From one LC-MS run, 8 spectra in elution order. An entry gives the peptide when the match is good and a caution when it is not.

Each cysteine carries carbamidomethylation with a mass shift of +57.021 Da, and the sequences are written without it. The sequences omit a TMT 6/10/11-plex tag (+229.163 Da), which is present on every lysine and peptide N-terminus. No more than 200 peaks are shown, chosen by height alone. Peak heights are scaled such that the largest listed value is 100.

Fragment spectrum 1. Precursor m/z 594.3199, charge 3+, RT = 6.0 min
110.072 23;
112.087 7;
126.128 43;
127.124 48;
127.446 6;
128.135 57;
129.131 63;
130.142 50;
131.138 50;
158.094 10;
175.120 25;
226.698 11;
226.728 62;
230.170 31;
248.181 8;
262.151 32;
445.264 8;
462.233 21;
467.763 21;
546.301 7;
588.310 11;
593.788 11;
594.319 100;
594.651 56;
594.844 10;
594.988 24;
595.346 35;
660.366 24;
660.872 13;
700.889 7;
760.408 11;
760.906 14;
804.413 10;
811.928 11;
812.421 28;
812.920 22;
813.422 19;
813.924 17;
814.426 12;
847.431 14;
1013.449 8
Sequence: QSTVSDKDAESR - 0.75 / another sequence or form - 0.25
Neutral mass: 1779.938 Da
Fragment ions: {"594.319": "p+++", "129.131": "reporter ion", "128.135": "reporter ion", "594.651": "p+++ 13C", "131.138": "reporter ion", "130.142": "reporter ion", "127.124": "reporter ion", "126.128": "reporter ion", "262.151": "y2", "230.170": "whole tag", "175.120": "y1", "594.988": "p+++ 13C2", "660.366": "b8++", "462.233": "y4", "467.763": "y6++", "847.431": "b6", "760.906": "b10++ 13C", "660.872": "b8++ 13C", "760.408": "b10++", "588.310": "p-H2O+++", "158.094": "y1-NH3", "445.264": "b2", "546.301": "b3", "112.087": "immonium R-NH3"}

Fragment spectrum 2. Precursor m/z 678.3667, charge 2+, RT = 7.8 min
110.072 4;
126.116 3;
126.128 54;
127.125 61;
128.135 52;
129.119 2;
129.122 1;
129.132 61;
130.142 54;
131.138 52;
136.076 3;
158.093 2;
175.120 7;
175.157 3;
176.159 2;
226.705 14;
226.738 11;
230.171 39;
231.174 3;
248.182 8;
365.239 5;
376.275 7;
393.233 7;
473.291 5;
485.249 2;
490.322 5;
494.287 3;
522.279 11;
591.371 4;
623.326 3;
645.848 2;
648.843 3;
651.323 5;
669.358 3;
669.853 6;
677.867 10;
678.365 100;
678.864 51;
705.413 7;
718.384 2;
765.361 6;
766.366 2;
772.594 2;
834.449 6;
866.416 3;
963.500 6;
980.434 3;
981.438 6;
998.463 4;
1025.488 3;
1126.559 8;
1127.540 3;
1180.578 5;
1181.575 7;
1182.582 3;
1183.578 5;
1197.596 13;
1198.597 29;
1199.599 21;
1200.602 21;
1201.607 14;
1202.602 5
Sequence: YEENTNK - 0.90
Elemental formula: C53[13C]8H96N12[15N]2O20
Matched intensity: 73%
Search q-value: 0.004
Neutral mass: 1354.719 Da
Fragment ions: {"678.365": "p++", "129.132": "reporter ion", "127.125": "reporter ion", "126.128": "reporter ion", "130.142": "reporter ion", "128.135": "reporter ion", "131.138": "reporter ion", "678.864": "p++ 13C", "230.171": "whole tag", "522.279": "b2", "376.275": "y1", "705.413": "y4", "393.233": "b1", "669.853": "p-NH3++", "765.361": "b4", "834.449": "y5", "963.500": "y6", "651.323": "b3", "365.239": "a1", "490.322": "y2", "473.291": "y2-NH3", "591.371": "y3", "494.287": "a2", "669.358": "p-H2O++", "136.076": "immonium Y", "126.116": "reporter ion", "866.416": "b5", "231.174": "whole tag 13C", "623.326": "a3", "766.366": "b4 13C"}

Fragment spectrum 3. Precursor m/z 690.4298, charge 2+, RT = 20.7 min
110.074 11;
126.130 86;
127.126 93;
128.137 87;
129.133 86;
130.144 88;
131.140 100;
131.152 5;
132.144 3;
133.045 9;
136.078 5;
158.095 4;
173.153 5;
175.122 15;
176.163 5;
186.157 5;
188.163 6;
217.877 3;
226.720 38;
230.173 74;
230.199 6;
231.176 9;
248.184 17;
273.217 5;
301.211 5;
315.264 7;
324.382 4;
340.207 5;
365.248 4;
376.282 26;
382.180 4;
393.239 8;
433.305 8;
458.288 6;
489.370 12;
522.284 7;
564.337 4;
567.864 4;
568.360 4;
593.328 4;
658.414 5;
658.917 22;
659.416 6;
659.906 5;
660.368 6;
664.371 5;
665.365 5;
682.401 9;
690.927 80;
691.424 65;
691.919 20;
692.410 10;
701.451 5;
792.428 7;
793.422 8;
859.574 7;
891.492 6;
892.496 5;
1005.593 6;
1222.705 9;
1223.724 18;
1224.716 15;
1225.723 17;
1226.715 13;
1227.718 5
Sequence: YEAAQVLK - 0.95
Elemental formula: C58[13C]8H108N12[15N]2O17
Matched intensity: 58%
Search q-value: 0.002
Neutral mass: 1378.845 Da
Fragment ions: {"131.140": "reporter ion", "127.126": "reporter ion", "130.144": "reporter ion", "128.137": "reporter ion", "126.130": "reporter ion", "129.133": "reporter ion", "230.173": "whole tag", "376.282": "y1", "489.370": "y2", "231.176": "whole tag 13C", "393.239": "b1", "792.428": "b5", "522.284": "b2", "891.492": "b6", "892.496": "b6 13C", "664.371": "b4", "131.152": "reporter ion", "136.078": "immonium Y", "365.248": "a1", "593.328": "b3", "132.144": "reporter ion 13C"}

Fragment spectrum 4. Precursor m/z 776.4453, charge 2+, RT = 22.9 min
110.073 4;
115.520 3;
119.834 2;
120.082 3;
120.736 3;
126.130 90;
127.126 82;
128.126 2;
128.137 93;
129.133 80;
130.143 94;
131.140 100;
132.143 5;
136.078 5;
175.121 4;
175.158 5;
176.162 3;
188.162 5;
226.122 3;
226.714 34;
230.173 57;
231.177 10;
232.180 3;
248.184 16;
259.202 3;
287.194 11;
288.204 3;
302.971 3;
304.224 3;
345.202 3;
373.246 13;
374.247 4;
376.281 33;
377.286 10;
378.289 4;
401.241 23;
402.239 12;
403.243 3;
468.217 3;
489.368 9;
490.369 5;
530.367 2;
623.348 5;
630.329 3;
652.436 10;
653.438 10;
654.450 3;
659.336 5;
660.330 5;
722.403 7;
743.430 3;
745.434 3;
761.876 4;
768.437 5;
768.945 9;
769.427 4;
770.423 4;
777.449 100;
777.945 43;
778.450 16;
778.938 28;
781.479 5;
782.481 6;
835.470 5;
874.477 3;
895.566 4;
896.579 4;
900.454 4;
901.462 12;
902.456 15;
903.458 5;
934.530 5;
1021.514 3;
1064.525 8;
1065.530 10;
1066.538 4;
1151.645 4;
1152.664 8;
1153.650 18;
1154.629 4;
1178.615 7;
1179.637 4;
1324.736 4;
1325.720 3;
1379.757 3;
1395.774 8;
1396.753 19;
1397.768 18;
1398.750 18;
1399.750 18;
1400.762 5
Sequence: GNPCLEYIK - 0.95
Elemental formula: C64[13C]8H116N14[15N]2O19S
Matched intensity: 57%
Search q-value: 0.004
Protein match: Tyrosine--tRNA ligase 1, cytoplasmic (At2g33840, Q8S9J2)
Neutral mass: 1550.876 Da
Fragment ions: {"131.140": "reporter ion", "130.143": "reporter ion", "128.137": "reporter ion", "126.130": "reporter ion", "127.126": "reporter ion", "129.133": "reporter ion", "230.173": "whole tag", "376.281": "y1", "401.241": "b2", "373.246": "a2", "402.239": "b2 13C", "287.194": "b1", "231.177": "whole tag 13C", "377.286": "y1 13C", "652.436": "y3", "489.368": "y2", "490.369": "y2 13C", "136.078": "immonium Y", "132.143": "reporter ion 13C", "781.479": "y4", "900.454": "b6", "1151.645": "y7", "378.289": "y1 13C2", "374.247": "a2 13C", "403.243": "b2 13C2", "259.202": "a1", "232.180": "whole tag 13C2", "128.126": "reporter ion"}

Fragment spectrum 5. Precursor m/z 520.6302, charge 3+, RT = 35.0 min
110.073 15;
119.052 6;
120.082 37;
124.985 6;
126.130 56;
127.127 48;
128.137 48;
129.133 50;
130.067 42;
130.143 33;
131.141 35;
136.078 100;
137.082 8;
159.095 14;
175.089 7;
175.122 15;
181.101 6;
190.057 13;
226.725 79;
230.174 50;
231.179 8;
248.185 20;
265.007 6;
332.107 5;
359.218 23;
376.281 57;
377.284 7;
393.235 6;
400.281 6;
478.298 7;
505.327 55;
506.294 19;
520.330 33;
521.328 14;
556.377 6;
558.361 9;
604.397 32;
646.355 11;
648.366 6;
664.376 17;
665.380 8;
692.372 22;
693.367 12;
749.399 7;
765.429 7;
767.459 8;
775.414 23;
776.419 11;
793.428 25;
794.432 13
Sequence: EFWTYVEK - 0.98
Elemental formula: C70[13C]8H112N12[15N]2O19
Matched intensity: 72%
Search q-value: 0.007
Neutral mass: 1558.869 Da
Fragment ions: {"136.078": "immonium Y", "376.281": "y1", "126.130": "reporter ion", "505.327": "y2", "129.133": "reporter ion", "230.174": "whole tag", "127.127": "reporter ion", "128.137": "reporter ion", "120.082": "immonium F", "131.141": "reporter ion", "130.143": "reporter ion", "604.397": "y3", "793.428": "b4", "775.414": "b4-H2O", "359.218": "b1", "692.372": "b3", "506.294": "b2", "664.376": "a3", "159.095": "immonium W", "794.432": "b4 13C", "693.367": "b3 13C", "776.419": "b4-H2O 13C", "767.459": "y4", "137.082": "immonium Y 13C", "231.179": "whole tag 13C", "665.380": "a3 13C", "765.429": "a4", "478.298": "a2", "377.284": "y1 13C"}

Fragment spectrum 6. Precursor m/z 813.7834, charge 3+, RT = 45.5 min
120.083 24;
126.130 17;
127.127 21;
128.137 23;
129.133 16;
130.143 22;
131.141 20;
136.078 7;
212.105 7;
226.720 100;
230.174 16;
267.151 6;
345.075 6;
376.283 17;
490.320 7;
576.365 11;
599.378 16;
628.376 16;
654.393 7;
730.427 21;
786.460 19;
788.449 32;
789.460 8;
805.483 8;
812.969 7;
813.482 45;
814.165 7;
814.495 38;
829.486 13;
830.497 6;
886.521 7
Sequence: QLQMVGTQFFELPDAEK - 0.90
Elemental formula: C105[13C]8H177N23[15N]2O32S
Matched intensity: 51%
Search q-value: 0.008
Neutral mass: 2438.328 Da
Fragment ions: {"788.449": "y5", "120.083": "immonium F", "128.137": "reporter ion", "130.143": "reporter ion", "127.127": "reporter ion", "730.427": "b4", "131.141": "reporter ion", "126.130": "reporter ion", "376.283": "y1", "230.174": "whole tag", "129.133": "reporter ion", "599.378": "b3", "829.486": "b5", "576.365": "y3", "789.460": "y5 13C", "886.521": "b6", "830.497": "b5 13C"}

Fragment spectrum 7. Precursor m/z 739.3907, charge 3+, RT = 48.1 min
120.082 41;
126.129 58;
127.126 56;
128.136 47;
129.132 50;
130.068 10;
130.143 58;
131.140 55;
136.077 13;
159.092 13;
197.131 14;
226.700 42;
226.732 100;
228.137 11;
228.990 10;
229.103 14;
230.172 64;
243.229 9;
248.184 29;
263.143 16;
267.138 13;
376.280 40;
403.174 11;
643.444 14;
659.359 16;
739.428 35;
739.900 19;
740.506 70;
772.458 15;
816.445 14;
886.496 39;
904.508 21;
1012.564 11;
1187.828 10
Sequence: unidentified
Neutral mass: 2215.150 Da

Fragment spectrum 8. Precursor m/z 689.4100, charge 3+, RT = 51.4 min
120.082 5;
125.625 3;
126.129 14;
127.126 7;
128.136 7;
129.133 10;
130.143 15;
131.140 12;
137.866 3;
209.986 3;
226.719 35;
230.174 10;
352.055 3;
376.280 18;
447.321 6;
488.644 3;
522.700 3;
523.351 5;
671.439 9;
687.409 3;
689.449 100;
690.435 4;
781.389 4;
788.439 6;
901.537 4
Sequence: unidentified
Neutral mass: 2065.208 Da

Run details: Organism(s): Arabidopsis thaliana. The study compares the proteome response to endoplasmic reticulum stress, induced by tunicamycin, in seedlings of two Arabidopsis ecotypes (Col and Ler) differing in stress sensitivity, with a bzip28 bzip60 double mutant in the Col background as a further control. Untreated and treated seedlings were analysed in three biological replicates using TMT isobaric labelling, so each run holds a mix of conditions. Sample details: material: whole seedlings. The enzyme used for digestion was trypsin. Run on Q Exactive, fragmented with HCD.